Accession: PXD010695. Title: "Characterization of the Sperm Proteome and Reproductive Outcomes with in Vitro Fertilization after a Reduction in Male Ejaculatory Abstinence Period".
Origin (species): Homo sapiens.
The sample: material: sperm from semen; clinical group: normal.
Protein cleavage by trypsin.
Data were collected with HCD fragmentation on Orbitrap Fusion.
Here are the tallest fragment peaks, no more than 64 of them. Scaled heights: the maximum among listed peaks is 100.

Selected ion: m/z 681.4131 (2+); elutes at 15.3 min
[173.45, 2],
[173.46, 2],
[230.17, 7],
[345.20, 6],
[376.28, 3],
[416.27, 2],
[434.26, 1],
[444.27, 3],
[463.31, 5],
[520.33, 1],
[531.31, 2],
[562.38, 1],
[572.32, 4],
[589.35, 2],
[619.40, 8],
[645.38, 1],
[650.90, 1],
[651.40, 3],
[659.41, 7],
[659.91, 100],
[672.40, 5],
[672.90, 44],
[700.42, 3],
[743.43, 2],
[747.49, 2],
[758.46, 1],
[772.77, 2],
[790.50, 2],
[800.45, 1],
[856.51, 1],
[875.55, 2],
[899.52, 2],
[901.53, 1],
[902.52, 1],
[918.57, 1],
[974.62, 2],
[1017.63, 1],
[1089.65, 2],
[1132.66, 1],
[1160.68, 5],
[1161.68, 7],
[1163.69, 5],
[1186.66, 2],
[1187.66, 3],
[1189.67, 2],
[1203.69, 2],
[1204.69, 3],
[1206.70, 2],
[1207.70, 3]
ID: (tmt)-DVARVESK(tmt) [85%]; else (tmt)-DVAREVSK(tmt) [10%]
Two adjacent residues could be the other way round.
Elemental formula: C53[13C]8H106N14[15N]2O18; Monoisotopic mass: 1360.8080 Da; Mass error: +2.7 ppm; Bond coverage: 4 of 7; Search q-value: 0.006; Source protein: Phosphoenolpyruvate carboxykinase [GTP], mitochondrial (PCK2, Q16822); Protein positions: 101-108; Protein's organism: Homo sapiens
What each peak is for the leading candidate:
[173.45, 2] (n/a),
[173.46, 2] (n/a),
[230.17, 7] (intact tag),
[345.20, 6] (b1),
[376.28, 3] (y1),
[416.27, 2] (a2),
[434.26, 1] (n/a),
[444.27, 3] (b2),
[463.31, 5] (y2),
[520.33, 1] (n/a),
[531.31, 2] (n/a),
[562.38, 1] (n/a),
[572.32, 4] (n/a),
[589.35, 2] (n/a),
[619.40, 8] (n/a),
[645.38, 1] (n/a),
[650.90, 1] (n/a),
[651.40, 3] (n/a),
[659.41, 7] (n/a),
[659.91, 100] (n/a),
[672.40, 5] (n/a),
[672.90, 44] (parent-NH3²⁺),
[700.42, 3] (n/a),
[743.43, 2] (n/a),
[747.49, 2] (n/a),
[758.46, 1] (n/a),
[772.77, 2] (n/a),
[790.50, 2] (n/a),
[800.45, 1] (n/a),
[856.51, 1] (n/a),
[875.55, 2] (n/a),
[899.52, 2] (b6),
[901.53, 1] (y6-NH3),
[902.52, 1] (n/a),
[918.57, 1] (n/a),
[974.62, 2] (n/a),
[1017.63, 1] (y7),
[1089.65, 2] (n/a),
[1132.66, 1] (n/a),
[1160.68, 5] (n/a),
[1161.68, 7] (n/a),
[1163.69, 5] (n/a),
[1186.66, 2] (n/a),
[1187.66, 3] (n/a),
[1189.67, 2] (n/a),
[1203.69, 2] (n/a),
[1204.69, 3] (n/a),
[1206.70, 2] (n/a),
[1207.70, 3] (n/a)